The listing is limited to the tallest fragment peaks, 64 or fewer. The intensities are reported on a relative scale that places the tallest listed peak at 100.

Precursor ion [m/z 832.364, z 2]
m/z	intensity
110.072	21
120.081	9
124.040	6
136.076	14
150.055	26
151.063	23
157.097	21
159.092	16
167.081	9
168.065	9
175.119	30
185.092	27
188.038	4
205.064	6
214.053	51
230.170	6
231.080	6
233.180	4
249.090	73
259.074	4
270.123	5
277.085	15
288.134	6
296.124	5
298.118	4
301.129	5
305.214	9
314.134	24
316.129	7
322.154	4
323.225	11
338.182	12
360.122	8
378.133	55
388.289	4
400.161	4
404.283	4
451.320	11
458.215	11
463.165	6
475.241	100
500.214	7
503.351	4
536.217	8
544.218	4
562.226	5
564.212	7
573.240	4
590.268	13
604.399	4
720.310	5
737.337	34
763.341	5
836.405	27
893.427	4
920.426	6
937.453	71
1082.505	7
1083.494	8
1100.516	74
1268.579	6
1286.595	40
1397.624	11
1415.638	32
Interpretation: TM(+15.99)EWYTVFDHYR (confident, 99%)
Monoisotopic mass: 1662.7137 Da
Bonds covered: 10 of 11
Species: Python bivittatus
Order not fixed by the main ion series: T1-M2
Fragment matches:
175.119,y1
338.182,y2
475.241,y3
590.268,y4
737.337,y5
836.405,y6
937.453,y7
1100.516,y8
1286.595,y9
1415.638,y10
249.090,b2
378.133,b3
564.212,b4
458.215,y3-NH3
573.240,y4-NH3
720.310,y5-NH3
920.426,y7-NH3
1082.505,y8-H2O
1083.494,y8-NH3
1268.579,y9-H2O
1397.624,y10-H2O
185.092,b2-CH4SO
231.080,b2-H2O
314.134,b3-CH4SO
360.122,b3-H2O
500.214,b4-CH4SO
536.217,a4
259.074,int M(+15.99)E-H2O
277.085,int M(+15.99)E
288.134,int EW-CO
298.118,int EW-H2O
301.129,int HY
316.129,int EW
400.161,int FDH
463.165,int M(+15.99)EW
110.072,immonium H
120.081,immonium F
136.076,immonium Y
159.092,immonium W

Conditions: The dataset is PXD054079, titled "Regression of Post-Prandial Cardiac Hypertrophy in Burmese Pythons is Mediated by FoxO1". Biological source: Python bivittatus. Conditions of this sample: material: heart ventricle tissue; mixed: pooled feeding timepoints (TMT multiplex). The proteins had been digested by trypsin. Which instrument? Q Exactive HF-X. Fragment m/z values are singly charged equivalents where a charge could be assigned, and as recorded otherwise.